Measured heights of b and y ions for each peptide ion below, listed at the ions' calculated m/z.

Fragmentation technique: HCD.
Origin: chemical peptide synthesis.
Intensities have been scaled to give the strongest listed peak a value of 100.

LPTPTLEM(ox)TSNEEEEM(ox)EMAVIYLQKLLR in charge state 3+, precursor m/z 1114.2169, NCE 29
[175.119] 46 (y(1))
[211.144] 62 (b(2))
[288.203] 20 (y(2))
[312.192] 38 (b(3))
[401.287] 31 (y(3))
[510.292] 48 (b(5))
[523.840] 26 (y(8)²⁺)
[529.382] 25 (y(4))
[573.374] 19 (y(9)²⁺)
[608.892] 23 (y(10)²⁺)
[623.376] 23 (b(6))
[657.441] 38 (y(5))
[770.525] 32 (y(6))
[812.452] 27 (y(13)²⁺)
[899.454] 28 (b(8))
[933.588] 100 (y(7))
[1046.672] 91 (y(8))
[1087.534] 65 (b(10))
[1145.740] 63 (y(9))
[1216.778] 64 (y(10))

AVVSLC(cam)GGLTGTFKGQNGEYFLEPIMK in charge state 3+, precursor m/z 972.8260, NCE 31
[147.113] 10 (y(1))
[171.113] 56 (b(2))
[270.181] 20 (b(3))
[278.153] 26 (y(2))
[357.213] 23 (b(4))
[488.290] 100 (y(4))
[617.333] 16 (y(5))
[730.417] 16 (y(6))
[827.419] 4 (y(14)²⁺)
[845.933] 3 (b(17)²⁺)
[877.485] 10 (y(7))
[951.477] 11 (y(16)²⁺)
[979.988] 15 (y(17)²⁺)
[1030.511] 18 (y(18)²⁺)
[1040.548] 11 (y(8))
[1115.564] 10 (y(20)²⁺)
[1116.572] 10 (b(12))
[1144.075] 15 (y(21)²⁺)
[1224.090] 19 (y(22)²⁺)
[1226.613] 10 (y(10))
[1324.148] 9 (y(24)²⁺)
[1525.736] 9 (y(13))

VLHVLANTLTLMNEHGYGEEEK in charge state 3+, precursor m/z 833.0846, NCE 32
[147.113] 13 (y(1))
[213.160] 7 (b(2))
[276.155] 10 (y(2))
[350.219] 100 (b(3))
[405.198] 4 (y(3))
[424.753] 5 (b(8)²⁺)
[449.287] 27 (b(4))
[474.707] 11 (y(8)²⁺)
[531.819] 4 (b(10)²⁺)
[534.241] 2 (y(4))
[539.228] 2 (y(9)²⁺)
[562.371] 12 (b(5))
[591.262] 13 (y(5))
[596.249] 4 (y(10)²⁺)
[633.408] 9 (b(6))
[661.770] 7 (y(11)²⁺)
[718.312] 5 (y(12)²⁺)
[747.451] 7 (b(7))
[754.325] 10 (y(6))
[768.835] 9 (y(13)²⁺)
[811.347] 41 (y(7))
[825.377] 3 (y(14)²⁺)
[848.499] 10 (b(8))
[875.901] 5 (y(15)²⁺)
[932.923] 10 (y(16)²⁺)
[948.406] 24 (y(8))
[961.583] 2 (b(9))
[968.441] 14 (y(17)²⁺)
[1024.983] 22 (y(18)²⁺)
[1062.631] 3 (b(10))
[1074.518] 11 (y(19)²⁺)
[1077.448] 8 (y(9))
[1143.047] 5 (y(20)²⁺)
[1191.491] 22 (y(10))
[1322.532] 23 (y(11))
[1435.616] 13 (y(12))
[1536.663] 22 (y(13))
[1649.748] 4 (y(14))
[1750.795] 2 (y(15))

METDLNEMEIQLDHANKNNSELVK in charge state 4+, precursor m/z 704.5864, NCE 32
[147.113] 24 (y(1))
[246.181] 18 (y(2))
[261.090] 100 (b(2))
[359.265] 14 (y(3))
[362.138] 10 (b(3))
[477.165] 19 (b(4))
[488.308] 5 (y(4))
[523.285] 3 (y(9)²⁺)
[574.976] 4 (y(15)³⁺)
[575.340] 9 (y(5))
[590.249] 9 (b(5))
[627.333] 37 (y(11)²⁺)
[661.670] 4 (y(17)³⁺)
[684.847] 18 (y(12)²⁺)
[689.383] 8 (y(6))
[704.685] 4 (y(18)³⁺)
[741.389] 38 (y(13)²⁺)
[742.699] 3 (y(19)³⁺)
[780.393] 5 (y(20)³⁺)
[803.426] 18 (y(7))
[805.418] 52 (y(14)²⁺)
[833.335] 22 (b(7))
[861.960] 72 (y(15)²⁺)
[895.433] 3 (y(23)³⁺)
[926.482] 77 (y(16)²⁺)
[931.521] 9 (y(8))
[992.002] 60 (y(17)²⁺)
[1045.564] 15 (y(9))
[1056.523] 24 (y(18)²⁺)
[1093.418] 5 (b(9))
[1113.545] 28 (y(19)²⁺)
[1116.601] 14 (y(10))
[1170.087] 8 (y(20)²⁺)
[1227.600] 4 (y(21)²⁺)
[1253.660] 16 (y(11))
[1368.687] 8 (y(12))
[1481.771] 5 (y(13))
[1609.829] 2 (y(14))

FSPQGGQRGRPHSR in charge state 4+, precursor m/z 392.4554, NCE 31
[175.119] 12 (y(1))
[235.108] 6 (b(2))
[248.635] 1 (y(4)²⁺)
[262.151] 2 (y(2))
[355.196] 2 (y(6)²⁺)
[369.867] 9 (y(10)³⁺)
[399.210] 4 (y(3))
[412.554] 31 (y(11)³⁺)
[444.905] 100 (y(12)³⁺)
[473.915] 32 (y(13)³⁺)
[496.263] 8 (y(4))
[554.298] 7 (y(10)²⁺)
[618.327] 7 (y(11)²⁺)

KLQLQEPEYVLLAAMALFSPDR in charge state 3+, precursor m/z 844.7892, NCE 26
[175.119] 18 (y(1))
[387.199] 54 (y(3))
[474.231] 100 (y(4))
[483.329] 4 (b(4))
[565.298] 21 (b(9)²⁺)
[611.388] 6 (b(5))
[614.832] 39 (b(10)²⁺)
[621.299] 84 (y(5))
[671.374] 48 (b(11)²⁺)
[727.916] 40 (b(12)²⁺)
[734.383] 61 (y(6))
[740.430] 11 (b(6))
[763.435] 67 (b(13)²⁺)
[798.953] 80 (b(14)²⁺)
[805.420] 59 (y(7))
[864.474] 22 (b(15)²⁺)
[899.992] 20 (b(16)²⁺)
[936.461] 52 (y(8))
[956.534] 4 (b(17)²⁺)
[966.525] 7 (b(8))
[1007.498] 43 (y(9))
[1030.068] 3 (b(18)²⁺)
[1078.535] 33 (y(10))
[1129.589] 13 (b(9))
[1146.091] 3 (y(20)²⁺)
[1191.619] 12 (y(11))
[1228.657] 22 (b(10))
[1304.703] 5 (y(12))
[1341.741] 18 (b(11))
[1454.825] 4 (b(12))
[1525.862] 3 (b(13))

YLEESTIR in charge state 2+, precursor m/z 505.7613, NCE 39
[175.119] 55 (y(1))
[238.645] 1 (y(4)²⁺)
[277.155] 20 (b(2))
[288.203] 13 (y(2))
[389.251] 9 (y(3))
[406.197] 2 (b(3))
[424.230] 1 (y(7)²⁺)
[476.283] 48 (y(4))
[605.325] 44 (y(5))
[734.368] 100 (y(6))
[847.452] 26 (y(7))